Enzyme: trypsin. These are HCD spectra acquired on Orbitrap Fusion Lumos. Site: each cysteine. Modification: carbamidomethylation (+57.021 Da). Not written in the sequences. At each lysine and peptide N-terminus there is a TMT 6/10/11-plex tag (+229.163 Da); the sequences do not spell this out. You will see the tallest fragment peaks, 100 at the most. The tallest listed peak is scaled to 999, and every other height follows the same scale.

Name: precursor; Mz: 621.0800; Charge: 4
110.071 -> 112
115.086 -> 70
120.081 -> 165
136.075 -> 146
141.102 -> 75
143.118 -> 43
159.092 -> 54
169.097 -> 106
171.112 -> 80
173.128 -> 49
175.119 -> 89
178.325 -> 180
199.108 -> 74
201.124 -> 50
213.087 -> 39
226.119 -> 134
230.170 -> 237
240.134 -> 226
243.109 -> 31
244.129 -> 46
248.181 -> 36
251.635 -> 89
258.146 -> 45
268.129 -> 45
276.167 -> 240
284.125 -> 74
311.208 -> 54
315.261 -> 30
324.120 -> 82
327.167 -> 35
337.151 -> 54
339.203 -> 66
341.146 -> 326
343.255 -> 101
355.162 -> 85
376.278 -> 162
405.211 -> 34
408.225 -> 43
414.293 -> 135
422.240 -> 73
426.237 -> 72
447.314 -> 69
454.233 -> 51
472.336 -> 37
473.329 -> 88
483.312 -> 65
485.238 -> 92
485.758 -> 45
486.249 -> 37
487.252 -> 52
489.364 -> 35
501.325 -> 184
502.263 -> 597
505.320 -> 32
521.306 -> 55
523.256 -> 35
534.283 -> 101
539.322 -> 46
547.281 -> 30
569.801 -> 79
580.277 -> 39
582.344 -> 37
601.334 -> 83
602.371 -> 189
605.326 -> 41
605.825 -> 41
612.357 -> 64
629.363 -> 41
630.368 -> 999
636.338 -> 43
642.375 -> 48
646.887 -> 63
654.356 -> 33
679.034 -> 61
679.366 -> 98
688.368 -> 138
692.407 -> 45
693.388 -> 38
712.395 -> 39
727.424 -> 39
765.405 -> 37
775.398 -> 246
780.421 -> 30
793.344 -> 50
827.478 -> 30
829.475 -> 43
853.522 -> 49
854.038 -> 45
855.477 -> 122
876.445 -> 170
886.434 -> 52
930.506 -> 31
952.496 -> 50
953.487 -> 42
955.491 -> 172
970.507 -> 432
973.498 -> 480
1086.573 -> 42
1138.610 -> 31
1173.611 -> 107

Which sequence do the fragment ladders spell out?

The precursor appears at m/z 621.0800 with charge 4+; its neutral mass is 2480.291 Da.

y series (read from the C-terminus; start 19.018, water plus a proton):
y1 175.119: +156.101 = R
y2 276.167: +101.048 = T
y3 405.211: +129.044 = E
y4 502.263: +97.052 = P
y5 601.334: +99.071 = V
y6 688.368: +87.034 = S
y7 775.398: +87.030 = S
y8 876.445: +101.047 = T
y9 973.498: +97.053 = P
y10 1086.573: +113.075 = L/I
y11 1173.611: +87.038 = S
What remains between the final y ion and the whole peptide (MH+)? 1307.69 = a stretch of undetermined residues

b ladder, read from the N-terminal end, beginning with a proton (1.007):
b1 343.255: +342.248 = L/I with the terminal +229.16
b2 414.293: +71.038 = A
b3 501.325: +87.032 = S
b4 630.368: +129.043 = E
b5 727.424: +97.056 = P
b6 855.477: +128.053 = Q
b7 970.507: +115.030 = D

From b 970.507, y 1173.611 and the neutral mass: 338.19 = a stretch of undetermined residues

That gives LASEPQD<gap 338.19>SLPTSSVPETR; these steps do not settle the rest. I and L are not distinguished.

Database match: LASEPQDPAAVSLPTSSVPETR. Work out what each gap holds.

338.19: PAAV, 338.195 by calculation
Whole peptide: calculated 2480.296 Da, measured 2480.291.

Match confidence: 99%
Assignments: 141.102 PA-CO internal; 143.118 AV-CO internal; 169.097 PA internal; 171.112 AV internal; 173.128 SL-CO internal; 175.119 y1; 199.108 PT internal; 201.124 SL internal; 213.087 DP internal; 226.119 PQ internal; 230.170 cleaved tag; 240.134 PAA internal; 251.635 y4++; 258.146 AVS internal; 276.167 y2; 284.125 DPA internal; 315.261 a1; 337.151 EPQ-H2O internal; 339.203 PAAV internal; 341.146 PQD internal; 343.255 b1; 355.162 EPQ internal; 405.211 y3; 414.293 b2; 426.237 PAAVS internal; 473.329 a3; 483.312 b3-H2O; 485.238 y4-NH3; 487.252 y9++; 501.325 b3; 502.263 y4; 539.322 PAAVSL internal; 580.277 PQDPAA internal; 601.334 y5; 602.371 a4; 612.357 b4-H2O; 630.368 b4; 688.368 y6; 727.424 b5; 775.398 y7; 855.477 b6; 876.445 y8; 952.496 b7-H2O; 953.487 b7-NH3; 955.491 y9-H2O; 970.507 b7; 973.498 y9; 1086.573 y10; 1173.611 y11